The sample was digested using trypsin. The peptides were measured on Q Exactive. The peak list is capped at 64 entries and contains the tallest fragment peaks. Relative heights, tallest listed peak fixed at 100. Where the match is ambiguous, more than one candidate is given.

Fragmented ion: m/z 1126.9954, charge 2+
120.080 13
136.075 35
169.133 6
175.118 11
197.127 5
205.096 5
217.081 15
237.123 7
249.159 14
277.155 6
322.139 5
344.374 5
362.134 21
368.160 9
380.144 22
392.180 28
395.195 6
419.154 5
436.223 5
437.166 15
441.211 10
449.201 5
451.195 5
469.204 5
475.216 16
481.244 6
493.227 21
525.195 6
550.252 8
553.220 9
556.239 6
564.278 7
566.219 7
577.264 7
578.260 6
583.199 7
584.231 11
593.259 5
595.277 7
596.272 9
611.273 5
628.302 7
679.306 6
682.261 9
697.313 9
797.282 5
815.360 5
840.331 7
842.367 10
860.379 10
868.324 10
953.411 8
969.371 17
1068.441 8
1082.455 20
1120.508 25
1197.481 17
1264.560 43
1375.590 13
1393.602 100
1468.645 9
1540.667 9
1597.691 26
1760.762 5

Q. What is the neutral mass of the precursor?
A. 2251.976 Da, obtained as 2 × (m/z − 1.00728).

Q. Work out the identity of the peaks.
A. y(1) 175.118, y(2) 583.199, y(3) 682.261, y(4) 797.282, y(5) 868.324, y(6) 969.371, y(7) 1082.455, y(8) 1197.481, y(10) 1393.602, y(11) 1540.667, y(12) 1597.691, y(13) 1760.762, b(2) 277.155, b(3) 392.180, b(4) 493.227, b(7) 860.379, y(10)-H2O 1375.590, b(4)-H2O 475.216, b(7)-H2O 842.367, a(2) 249.159, PV-CO internal 169.133, PV internal 197.127, GF internal 205.096, DT internal 217.081, TYG internal 322.139, YDT-H2O internal 362.134, YGF internal 368.160, YDT internal 380.144, DTYG internal 437.166, TYGF internal 469.204, Imm-F 120.080, Imm-Y 136.075

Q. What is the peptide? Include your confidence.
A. LYDTYGFPVDLTADVC[+305.0682]R
Match probability: 0.90

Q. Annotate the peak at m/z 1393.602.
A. It is y(10) at m/z 1393.602: the last 10 residues (PVDLTADVCR), charge 1+.

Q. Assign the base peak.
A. m/z: 1393.602 | Ion: y(10) | Description: the last 10 residues (PVDLTADVCR), charge 1+

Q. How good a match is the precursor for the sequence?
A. The calculated m/z equals 1126.9956; accordingly, the error equals -0.1 ppm.